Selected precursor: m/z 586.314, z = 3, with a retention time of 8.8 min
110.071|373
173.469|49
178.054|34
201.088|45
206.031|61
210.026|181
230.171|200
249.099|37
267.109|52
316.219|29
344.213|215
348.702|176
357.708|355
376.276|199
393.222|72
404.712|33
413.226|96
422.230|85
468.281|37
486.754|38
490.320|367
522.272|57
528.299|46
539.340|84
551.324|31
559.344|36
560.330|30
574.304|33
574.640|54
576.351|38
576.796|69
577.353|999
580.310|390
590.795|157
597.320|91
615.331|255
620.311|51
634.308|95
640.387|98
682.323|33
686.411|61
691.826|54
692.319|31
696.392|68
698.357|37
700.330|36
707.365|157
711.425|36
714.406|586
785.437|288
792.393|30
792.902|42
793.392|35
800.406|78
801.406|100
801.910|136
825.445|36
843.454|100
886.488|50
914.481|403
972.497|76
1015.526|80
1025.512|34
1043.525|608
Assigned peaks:
ion	m/z
y1 +K[TMT6plex]	376.28
y2 +N	490.32
y3 +S	577.35
y4 2+ +H	357.71
y5 +E	843.45
y5 2+	422.23
y6 +E	972.50
y6 2+	486.75
y7 2+ +A	522.27
y11 2+	707.37
b1 +[TMT6plex]-N	344.21
b3 +PS	528.30
b4 +S	615.33
b5 +V	714.41
b6 +A	785.44
b7 +E	914.48
b8 +E	1043.53
b9 2+ +H	590.80
b10 2+ +S	634.31
y3-H2O	559.34
y3-NH3	560.33
y4-H2O 2+	348.70
y5-H2O	825.45
y5-H2O 2+	413.23
y11-H2O 2+	698.36
b4-H2O	597.32
b5-H2O	696.39
b8-H2O	1025.51
b11-H2O 2+	682.32
a1	316.22
a7	886.49
a8	1015.53
prec-H2O 3+	580.31
internal AE	201.09
internal EH-H2O	249.10
internal EH	267.11
imm(H)	110.07
whole tag	230.17
Ranked matches:
- [TMT6plex]-NPSSVAEEHSNK[TMT6plex] | 0.99
Modifications: a TMT 6/10/11-plex tag on the N-terminus and a TMT 6/10/11-plex tag on K12
Explained intensity: 82%
Bonds covered: 10 of 11
Precursor neutral mass: 1755.920 Da
Stretches of unproven order: P2-S3

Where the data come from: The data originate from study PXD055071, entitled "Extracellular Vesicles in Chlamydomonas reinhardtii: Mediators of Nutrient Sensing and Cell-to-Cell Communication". Sample species: Chlamydomonas reinhardtii. Cells grown in TAP or nitrogen-free TAP under continuous light at 25 °C; extracellular vesicles isolated from culture medium and proteins analysed by LC-MS/MS on an Orbitrap Fusion. Conditions of this sample: material: extracellular vesicles from culture medium. For digestion, trypsin was used. How were the spectra acquired? On Orbitrap Fusion, using HCD.